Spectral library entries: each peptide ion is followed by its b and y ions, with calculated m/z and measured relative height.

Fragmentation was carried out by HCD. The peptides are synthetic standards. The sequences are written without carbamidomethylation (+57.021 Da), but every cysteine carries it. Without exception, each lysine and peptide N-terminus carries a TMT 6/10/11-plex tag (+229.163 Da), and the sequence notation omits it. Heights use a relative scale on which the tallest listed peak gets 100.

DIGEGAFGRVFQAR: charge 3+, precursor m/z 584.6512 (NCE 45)
175.119, 100.00 [y1+];
246.156, 9.00 [y2+];
345.197, 64.01 [b1+];
374.215, 10.00 [y3+];
417.241, 4.00 [y7++];
458.281, 28.00 [b2+];
515.303, 50.98 [b3+];
521.283, 30.00 [y4+];
554.804, 16.00 [y10++];
566.801, 15.00 [b9++];
619.325, 3.00 [y11++];
620.352, 29.00 [y5+];
644.345, 32.01 [b4+];
647.836, 4.00 [y12++];
689.869, 3.00 [b11++];
701.367, 66.99 [b5+];
704.378, 16.00 [y13++];
772.404, 32.01 [b6+];
789.417, 5.00 [b13++];
919.472, 6.00 [b7+];
976.494, 4.00 [b8+]

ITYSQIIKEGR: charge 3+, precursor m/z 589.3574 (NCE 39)
175.119, 35.01 [y1+];
232.140, 100.00 [y2+];
343.254, 49.00 [b1+];
359.724, 7.00 [y4++];
361.183, 12.00 [y3+];
416.266, 7.00 [y5++];
444.302, 32.01 [b2+];
472.808, 6.00 [y6++];
536.837, 4.00 [y7++];
580.353, 14.00 [y8++];
607.365, 26.00 [b3+];
661.885, 14.00 [y9++];
694.397, 20.00 [b4+];
703.445, 18.01 [b8++];
712.409, 52.98 [y10++];
718.441, 11.00 [y4+];
767.966, 24.00 [b9++];
796.477, 20.00 [b10++];
822.456, 32.01 [b5+];
831.525, 12.00 [y5+];
935.540, 11.00 [b6+];
944.609, 6.00 [y6+];
1048.624, 4.00 [b7+];
1072.668, 3.00 [y7+];
1159.700, 7.00 [y8+];
1322.763, 2.00 [y9+];
1423.811, 3.00 [y10+]

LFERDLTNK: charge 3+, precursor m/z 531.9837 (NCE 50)
343.254, 100.00 [b1+];
376.276, 39.99 [y1+];
388.237, 7.00 [b4++];
445.750, 17.00 [b5++];
488.293, 4.00 [y6++];
490.323, 98.00 [b2+];
502.292, 2.00 [b6++];
552.816, 1.00 [b7++];
591.366, 49.00 [y3+];
609.838, 1.00 [b8++];
619.365, 41.99 [b3+];
704.450, 9.00 [y4+];
775.466, 3.00 [b4+];
819.477, 8.00 [y5+];
890.493, 4.00 [b5+];
1218.668, 1.00 [b8+]

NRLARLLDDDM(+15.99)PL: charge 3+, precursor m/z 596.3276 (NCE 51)
132.102, 2.00 [y1+];
229.155, 100.00 [y2+];
250.661, 14.00 [b2++];
342.721, 5.00 [b4++];
344.213, 18.99 [b1+];
420.772, 22.00 [b5++];
477.314, 7.00 [b6++];
500.314, 7.00 [b2+];
533.856, 18.01 [b7++];
591.369, 30.00 [b8++];
613.398, 6.00 [b3+];
648.883, 25.00 [b9++];
706.396, 15.00 [b10++]

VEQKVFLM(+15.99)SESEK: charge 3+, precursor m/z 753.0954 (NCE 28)
329.239, 29.00 [b1+];
376.276, 45.00 [y1+];
458.281, 32.01 [b2+];
472.302, 36.01 [b4++];
505.318, 18.01 [y2+];
521.837, 83.98 [b5++];
586.340, 7.00 [b3+];
592.350, 52.00 [y3+];
595.371, 100.00 [b6++];
651.913, 100.00 [b7++];
721.393, 32.01 [y4+];
725.431, 37.99 [b8++];
768.947, 10.00 [b9++];
808.425, 52.00 [y5+];
833.468, 11.00 [b10++];
836.473, 5.00 [y10++];
876.984, 5.00 [b11++];
900.503, 9.00 [y11++];
941.505, 12.00 [b12++];
955.460, 13.00 [y6+];
965.024, 7.00 [y12++];
1068.544, 6.00 [y7+]

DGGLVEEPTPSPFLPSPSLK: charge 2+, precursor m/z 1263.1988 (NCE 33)
345.197, 72.02 [b1+];
376.276, 23.00 [y1+];
402.219, 2.00 [b2+];
459.240, 2.00 [b3+];
489.360, 7.00 [y2+];
572.324, 14.00 [b4+];
576.392, 1.00 [y3+];
671.393, 18.01 [b5+];
673.445, 43.99 [y4+];
699.913, 2.00 [y11++];
760.477, 5.00 [y5+];
798.964, 1.00 [y13++];
800.435, 27.00 [b6+];
857.529, 100.00 [y6+];
929.478, 54.00 [b7+];
970.613, 15.00 [y7+];
1026.531, 4.00 [b8+];
1117.682, 1.00 [y8+];
1127.578, 20.00 [b9+];
1214.735, 23.00 [y9+];
1224.631, 1.00 [b10+];
1301.767, 2.00 [y10+];
1311.663, 12.00 [b11+];
1398.819, 20.00 [y11+];
1499.867, 1.00 [y12+];
1555.784, 5.00 [b13+];
1596.920, 14.00 [y13+];
1668.868, 10.00 [b14+];
1725.962, 1.00 [y14+]

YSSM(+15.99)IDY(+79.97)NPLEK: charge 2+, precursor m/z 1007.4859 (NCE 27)
376.276, 100.00 [y1+];
393.234, 33.01 [b1+];
480.266, 20.00 [b2+];
505.318, 39.99 [y2+];
567.298, 15.00 [b3+];
714.333, 17.00 [b4+];
715.455, 48.00 [y4+];
827.417, 17.00 [b5+];
829.498, 16.00 [y5+];
942.444, 54.98 [b6+];
1072.528, 56.01 [y6+];
1187.555, 21.00 [y7+];
1299.517, 25.00 [b8+];
1300.639, 13.00 [y8+];
1509.653, 12.00 [b10+];
1534.706, 8.00 [y10+];
1621.738, 12.00 [y11+];
1638.696, 17.00 [b11+]

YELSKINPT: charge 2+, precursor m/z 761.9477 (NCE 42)
217.118, 29.00 [y2+];
331.161, 3.00 [y3+];
393.234, 42.99 [b1+];
401.255, 1.00 [y5++];
522.276, 100.00 [b2+];
540.329, 68.99 [b5++];
596.871, 18.01 [b6++];
635.360, 50.98 [b3+];
653.892, 41.99 [b7++];
702.419, 2.00 [b8++];
722.392, 41.99 [b4+];
801.503, 7.00 [y5+];
888.535, 7.00 [y6+];
1001.619, 4.00 [y7+];
1079.650, 7.00 [b5+];
1130.662, 4.00 [y8+];
1192.734, 2.00 [b6+];
1306.777, 3.00 [b7+]

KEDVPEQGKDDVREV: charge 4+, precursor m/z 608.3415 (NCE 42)
118.086, 4.00 [y1+];
294.218, 4.00 [b1++];
358.739, 5.00 [b2++];
403.230, 18.01 [y3+];
416.252, 100.00 [b3++];
465.787, 13.00 [b4++];
502.298, 49.00 [y4+];
514.313, 2.00 [b5++];
573.819, 1.00 [y8++];
578.834, 7.00 [b6++];
587.428, 1.00 [b1+];
605.347, 3.00 [b10+++];
617.325, 6.00 [y5+];
637.849, 2.00 [y9++];
642.864, 2.00 [b7++];
643.689, 16.00 [b11+++];
671.374, 1.00 [b8++];
676.712, 1.00 [b12+++];
702.370, 2.00 [y10++];
732.352, 1.00 [y6+];
750.896, 8.00 [y11++];
800.431, 4.00 [y12++];
831.498, 10.00 [b3+];
930.566, 3.00 [b4+]

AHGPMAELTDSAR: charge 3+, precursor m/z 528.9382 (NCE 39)
175.119, 15.00 [y1+];
219.637, 20.00 [b2++];
246.156, 3.00 [y2+];
248.147, 35.01 [b3++];
296.674, 60.99 [b4++];
301.207, 17.00 [b1+];
333.188, 41.99 [y3+];
362.194, 47.00 [b5++];
397.713, 22.00 [b6++];
438.266, 25.00 [b2+];
448.215, 14.00 [y4+];
462.234, 20.00 [b7++];
495.288, 100.00 [b3+];
518.776, 2.00 [b8++];
549.263, 37.01 [y5+];
592.340, 1.00 [b4+];
662.347, 31.01 [y6+];
723.381, 5.00 [b5+];
791.389, 22.00 [y7+];
794.418, 4.00 [b6+];
862.427, 29.00 [y8+];
923.461, 3.00 [b7+];
993.467, 11.00 [y9+];
1090.520, 1.00 [y10+]